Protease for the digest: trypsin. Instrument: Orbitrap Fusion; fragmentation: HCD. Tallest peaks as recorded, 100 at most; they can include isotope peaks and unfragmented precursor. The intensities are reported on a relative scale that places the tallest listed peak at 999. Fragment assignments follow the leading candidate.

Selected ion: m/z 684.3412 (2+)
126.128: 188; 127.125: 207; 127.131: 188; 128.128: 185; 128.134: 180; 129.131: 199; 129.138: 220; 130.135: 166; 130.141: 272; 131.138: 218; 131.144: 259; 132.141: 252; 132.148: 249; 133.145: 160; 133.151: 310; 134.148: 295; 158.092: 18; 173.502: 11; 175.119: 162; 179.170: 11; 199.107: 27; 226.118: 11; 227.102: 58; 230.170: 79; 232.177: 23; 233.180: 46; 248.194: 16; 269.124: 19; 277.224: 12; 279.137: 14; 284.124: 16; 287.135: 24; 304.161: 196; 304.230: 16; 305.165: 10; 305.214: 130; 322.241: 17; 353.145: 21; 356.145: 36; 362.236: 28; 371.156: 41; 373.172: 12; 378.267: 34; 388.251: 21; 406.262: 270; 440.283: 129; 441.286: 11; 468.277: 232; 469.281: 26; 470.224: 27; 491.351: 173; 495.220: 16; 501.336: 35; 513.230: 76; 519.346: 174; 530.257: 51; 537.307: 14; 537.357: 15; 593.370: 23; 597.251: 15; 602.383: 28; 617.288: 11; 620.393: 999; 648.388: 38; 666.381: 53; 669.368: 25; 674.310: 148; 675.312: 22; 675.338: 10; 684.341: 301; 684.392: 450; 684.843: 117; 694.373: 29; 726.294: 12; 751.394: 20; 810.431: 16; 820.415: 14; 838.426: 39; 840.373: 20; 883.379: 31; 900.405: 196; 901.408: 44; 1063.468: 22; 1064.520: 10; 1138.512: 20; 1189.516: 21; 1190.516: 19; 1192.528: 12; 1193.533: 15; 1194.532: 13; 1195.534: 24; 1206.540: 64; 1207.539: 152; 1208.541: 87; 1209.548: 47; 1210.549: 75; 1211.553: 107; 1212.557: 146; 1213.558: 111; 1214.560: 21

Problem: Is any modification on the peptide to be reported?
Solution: Yes. On the peptide: a TMTpro tag on the N-terminus.

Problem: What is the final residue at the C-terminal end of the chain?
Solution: It is arginine (R).

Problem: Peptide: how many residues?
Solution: A total of 9 residues.

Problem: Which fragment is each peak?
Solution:
133.151 tag reporter
684.341 prec++
134.148 tag reporter
130.141 tag reporter
131.144 tag reporter
132.141 tag reporter
132.148 tag reporter
468.277 b(1)+
129.138 tag reporter
131.138 tag reporter
127.125 tag reporter
129.131 tag reporter
304.161 y(2)+
900.405 y(8)+
127.131 tag reporter
126.128 tag reporter
128.128 tag reporter
128.134 tag reporter
130.135 tag reporter
175.119 y(1)+
133.145 tag reporter
674.310 y(6)+
305.214 tag ion
440.283 a(1)+
684.843 prec++ isotope
513.230 y(4)-NH3+
666.381 a(3)+
530.257 y(4)+
901.408 y(8)+ isotope
371.156 internal PEGS
838.426 b(5)+
356.145 internal PEE
883.379 y(8)-NH3+
694.373 b(3)+
469.281 b(1)+ isotope
287.135 y(2)-NH3+
675.312 y(6)+ isotope
751.394 b(4)+
158.092 y(1)-NH3+
284.124 internal PEG
810.431 a(5)+
597.251 internal PEGSPE
820.415 b(5)-H2O+
441.286 a(1)+ isotope
617.288 y(5)+
1064.520 b(7)+
305.165 y(2)+ isotope
675.338 prec-H2O++

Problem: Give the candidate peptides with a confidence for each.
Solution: (+304.21)-YPEGSPEER, probability 99%

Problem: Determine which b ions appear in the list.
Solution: b1, b3, b4, b5 and b7.